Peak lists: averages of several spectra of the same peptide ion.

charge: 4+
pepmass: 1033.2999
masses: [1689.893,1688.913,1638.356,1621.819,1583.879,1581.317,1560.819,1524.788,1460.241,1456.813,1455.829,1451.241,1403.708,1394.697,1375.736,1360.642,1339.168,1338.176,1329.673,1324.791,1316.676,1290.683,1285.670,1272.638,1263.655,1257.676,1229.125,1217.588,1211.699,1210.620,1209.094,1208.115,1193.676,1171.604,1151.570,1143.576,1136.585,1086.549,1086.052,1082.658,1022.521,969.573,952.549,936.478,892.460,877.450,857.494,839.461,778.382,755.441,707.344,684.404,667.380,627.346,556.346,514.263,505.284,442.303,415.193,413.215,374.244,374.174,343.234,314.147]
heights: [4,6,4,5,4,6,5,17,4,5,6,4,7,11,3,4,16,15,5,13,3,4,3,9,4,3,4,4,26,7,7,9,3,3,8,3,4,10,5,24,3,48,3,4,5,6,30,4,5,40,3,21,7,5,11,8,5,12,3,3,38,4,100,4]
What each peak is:
314.147 internal-AQN
343.234 y(3)
374.174 internal-MLE
374.244 b(3)
413.215 internal-AQNV
415.193 internal-TAQN
442.303 y(4)
505.284 b(4)
556.346 y(5)
667.380 y(6)-NH3
684.404 y(6)
707.344 b(6)
755.441 y(7)
778.382 b(7)
839.461 y(8)-NH3
877.450 b(8)
892.460 b(25)(3+)
952.549 y(9)-NH3
969.573 y(9)
1082.658 y(10)
1211.699 y(11)
1290.683 y(36)(3+)
1324.791 y(12)
1329.673 b(25)-NH3(2+)
1338.176 b(25)(2+)
1375.736 b(13)
1394.697 b(26)-H2O(2+)
1403.708 b(26)(2+)
1451.241 b(27)-H2O(2+)
1455.829 y(13)
1456.813 y(13) iso1
1460.241 b(27)(2+)
1560.819 b(15)
1581.317 b(29)(2+)
1583.879 y(14)
1688.913 b(16)
1689.893 b(16) iso1
Candidate sequences:
1. LFLMSDAVTAGLRGQKPGEGYNIQQMLEILTAQNVPVK (0.99)
Mods: none; Formula: C183H301N49O55S2; Calculated monoisotopic mass: 4129.1704 Da; Protein: Protein YchN (ychN, P0AB52); Organism: Escherichia coli

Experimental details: Material from Escherichia coli was analysed. Fragmentation used: HCD.